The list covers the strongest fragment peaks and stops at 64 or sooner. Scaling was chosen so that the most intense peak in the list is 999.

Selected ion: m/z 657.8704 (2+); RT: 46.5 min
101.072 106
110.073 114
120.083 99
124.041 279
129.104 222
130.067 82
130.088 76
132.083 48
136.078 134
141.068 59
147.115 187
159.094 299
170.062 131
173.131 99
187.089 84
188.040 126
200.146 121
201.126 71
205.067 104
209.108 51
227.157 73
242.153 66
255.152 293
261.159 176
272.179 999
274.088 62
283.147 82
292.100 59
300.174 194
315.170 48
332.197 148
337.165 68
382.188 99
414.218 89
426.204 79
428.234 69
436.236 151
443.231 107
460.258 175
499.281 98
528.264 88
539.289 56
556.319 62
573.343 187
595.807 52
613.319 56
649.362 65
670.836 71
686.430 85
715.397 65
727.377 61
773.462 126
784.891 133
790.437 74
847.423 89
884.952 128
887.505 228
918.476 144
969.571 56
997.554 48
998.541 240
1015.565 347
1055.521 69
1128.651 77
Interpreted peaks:
ion	m/z
y1 +K	147.115
y2 +N	261.159
y3 +A	332.197
y4 +Q	460.258
y5 +L	573.343
y6 +L	686.430
y7 +S	773.462
y8 +N	887.505
y9 +Q	1015.565
y10 +I	1128.651
b2 +WI	300.174
b3 +Q	428.234
y1-H2O	129.104
y1-NH3	130.088
y3-NH3	315.170
y4-NH3	443.231
y5-NH3	556.319
y9-H2O	997.554
y9-NH3	998.541
y9-H2O²⁺	499.281
a2	272.179
p-NH3²⁺	649.362
SL-CO internal	173.131
SL internal	201.126
IQ internal	242.153
Q immonium	101.072
W immonium	159.094
Top candidate: WIQNSLLQANK [secure]
PTMs: none | Explained intensity: 56% | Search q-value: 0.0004 | Neutral mass: 1313.726 Da

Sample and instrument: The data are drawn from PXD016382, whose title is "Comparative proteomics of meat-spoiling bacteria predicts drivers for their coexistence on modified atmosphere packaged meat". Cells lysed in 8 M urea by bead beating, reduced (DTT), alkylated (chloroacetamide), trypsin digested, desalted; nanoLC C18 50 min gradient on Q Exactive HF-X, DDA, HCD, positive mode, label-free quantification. Sample details: material: bacterial cells; medium: meat simulation medium; time: exponential growth phase. The protein sample was treated with trypsin for digestion. Instrument: Q Exactive HF-X; fragmentation: HCD.